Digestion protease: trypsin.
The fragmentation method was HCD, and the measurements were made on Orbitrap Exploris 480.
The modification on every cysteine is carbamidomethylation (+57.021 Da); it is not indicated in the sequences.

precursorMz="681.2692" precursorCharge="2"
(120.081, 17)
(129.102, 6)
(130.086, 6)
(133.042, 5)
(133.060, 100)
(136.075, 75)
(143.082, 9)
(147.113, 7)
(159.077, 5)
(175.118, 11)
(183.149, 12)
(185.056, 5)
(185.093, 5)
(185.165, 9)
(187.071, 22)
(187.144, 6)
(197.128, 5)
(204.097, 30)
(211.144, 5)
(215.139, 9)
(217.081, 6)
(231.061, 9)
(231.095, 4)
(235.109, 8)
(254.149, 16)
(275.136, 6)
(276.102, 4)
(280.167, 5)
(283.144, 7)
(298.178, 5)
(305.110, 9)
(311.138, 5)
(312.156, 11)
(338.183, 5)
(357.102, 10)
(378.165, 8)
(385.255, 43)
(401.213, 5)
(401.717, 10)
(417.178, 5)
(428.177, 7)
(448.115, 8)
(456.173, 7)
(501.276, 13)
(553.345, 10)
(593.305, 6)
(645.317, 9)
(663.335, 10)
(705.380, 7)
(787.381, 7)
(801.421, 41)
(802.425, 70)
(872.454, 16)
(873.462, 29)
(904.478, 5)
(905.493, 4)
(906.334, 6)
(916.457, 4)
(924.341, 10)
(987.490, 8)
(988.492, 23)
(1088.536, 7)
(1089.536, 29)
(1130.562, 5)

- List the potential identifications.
  DDGCVTEFYAAN (99%)

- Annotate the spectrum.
  120.081 [immonium F], 133.042 [immonium C(cam)], 133.060 [y1], 136.075 [immonium Y], 187.071 [y2-NH3], 204.097 [y2], 231.061 [b2], 275.136 [y3], 378.165 [internal TEF], 448.115 [b4], 906.334 [b8-H2O], 924.341 [b8]

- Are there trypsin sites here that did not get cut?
  None present.

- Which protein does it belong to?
  Tubulointerstitial nephritis antigen (TINAG, Q9UJW2), residues 67 to 78.

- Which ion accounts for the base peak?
  The peak at m/z 133.060 belongs to y1, i.e. the last residue (N), charge 1+.

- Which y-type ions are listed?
  y1, y2 and y3.